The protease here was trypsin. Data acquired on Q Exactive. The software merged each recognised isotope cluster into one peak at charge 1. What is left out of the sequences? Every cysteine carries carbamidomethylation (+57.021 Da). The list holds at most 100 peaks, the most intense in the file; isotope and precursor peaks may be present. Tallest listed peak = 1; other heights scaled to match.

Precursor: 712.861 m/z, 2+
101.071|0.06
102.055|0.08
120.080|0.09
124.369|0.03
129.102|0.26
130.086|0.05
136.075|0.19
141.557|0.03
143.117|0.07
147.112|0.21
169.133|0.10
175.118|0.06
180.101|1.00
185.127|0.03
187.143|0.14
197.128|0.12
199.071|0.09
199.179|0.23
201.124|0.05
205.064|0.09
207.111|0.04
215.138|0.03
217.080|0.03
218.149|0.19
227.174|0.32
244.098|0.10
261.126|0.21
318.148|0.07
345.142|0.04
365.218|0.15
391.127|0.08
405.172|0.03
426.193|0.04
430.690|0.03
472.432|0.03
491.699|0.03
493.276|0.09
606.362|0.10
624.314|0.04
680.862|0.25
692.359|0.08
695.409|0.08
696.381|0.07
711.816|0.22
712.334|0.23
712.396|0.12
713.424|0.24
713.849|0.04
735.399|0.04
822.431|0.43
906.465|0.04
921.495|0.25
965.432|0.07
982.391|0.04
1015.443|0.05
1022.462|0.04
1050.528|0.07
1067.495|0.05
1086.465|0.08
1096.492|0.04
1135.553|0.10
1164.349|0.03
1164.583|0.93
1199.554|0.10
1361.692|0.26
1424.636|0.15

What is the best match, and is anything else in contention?
1. LM[+15.9949]GGEVSELQFAK	99%

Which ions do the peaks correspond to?
1164.583: y11
822.431: y7
129.102: y1-H2O
921.495: y8
261.126: b2
147.112: y1
218.149: y2
365.218: y3
197.128: b2-CH4SO
606.362: y5
493.276: y4
120.080: imm. F
391.127: internal M[+15.9949]GGE
102.055: imm. E
1050.528: y9
318.148: b3
101.071: imm. Q
130.086: y1-NH3
201.124: y2-NH3
735.399: y6

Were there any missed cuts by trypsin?
Zero missed sites.

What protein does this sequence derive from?
Signal recognition particle subunit SRP54, chloroplastic (FFC, P37107), residues 161 to 173 (not unique: other genes encoding it, 1).

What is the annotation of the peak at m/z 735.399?
The ion at m/z 735.399 is y6, corresponding to the last 6 residues (ELQFAK), charge 1+.